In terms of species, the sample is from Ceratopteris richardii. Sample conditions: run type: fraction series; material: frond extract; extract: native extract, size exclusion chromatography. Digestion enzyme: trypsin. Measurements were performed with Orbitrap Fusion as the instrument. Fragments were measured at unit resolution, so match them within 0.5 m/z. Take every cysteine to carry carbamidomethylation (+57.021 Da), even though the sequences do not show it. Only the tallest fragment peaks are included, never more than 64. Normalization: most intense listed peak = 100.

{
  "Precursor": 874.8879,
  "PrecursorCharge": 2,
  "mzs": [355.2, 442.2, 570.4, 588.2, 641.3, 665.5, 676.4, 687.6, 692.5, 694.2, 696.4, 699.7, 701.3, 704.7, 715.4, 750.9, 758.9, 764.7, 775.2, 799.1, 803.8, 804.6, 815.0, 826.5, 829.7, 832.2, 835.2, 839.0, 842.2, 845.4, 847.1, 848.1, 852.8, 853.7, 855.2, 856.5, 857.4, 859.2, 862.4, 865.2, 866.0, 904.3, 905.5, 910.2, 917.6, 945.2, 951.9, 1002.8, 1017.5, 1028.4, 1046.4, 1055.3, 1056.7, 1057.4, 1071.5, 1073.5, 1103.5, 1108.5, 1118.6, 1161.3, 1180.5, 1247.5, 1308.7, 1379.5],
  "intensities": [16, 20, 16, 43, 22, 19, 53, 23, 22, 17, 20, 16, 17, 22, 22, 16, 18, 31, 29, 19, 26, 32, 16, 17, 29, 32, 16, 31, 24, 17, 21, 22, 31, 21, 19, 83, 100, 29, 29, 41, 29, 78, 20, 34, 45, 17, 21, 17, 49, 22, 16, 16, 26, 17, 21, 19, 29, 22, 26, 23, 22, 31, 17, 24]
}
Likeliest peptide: ENEEETLEVEEAAEK, 90%
PTMs: none
Formula: C71H113N17O34
Calculated monoisotopic mass: 1747.7636 Da
Mass error: -1.3 ppm
Share of listed intensity explained: 20%
Cleavages seen: 6 of 14
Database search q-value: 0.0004
Taxon: Ceratopteris richardii
Residues whose order the peaks leave open: E1-E4, E10-K15
Explained peaks: 676.4 y6 | 775.2 y7 | 904.3 y8 | 1017.5 y9 | 1118.6 y10 | 1247.5 y11 | 845.4 b7 | 1073.5 b9 | 355.2 b3-H2O | 1055.3 b9-H2O | 905.5 y8 M+1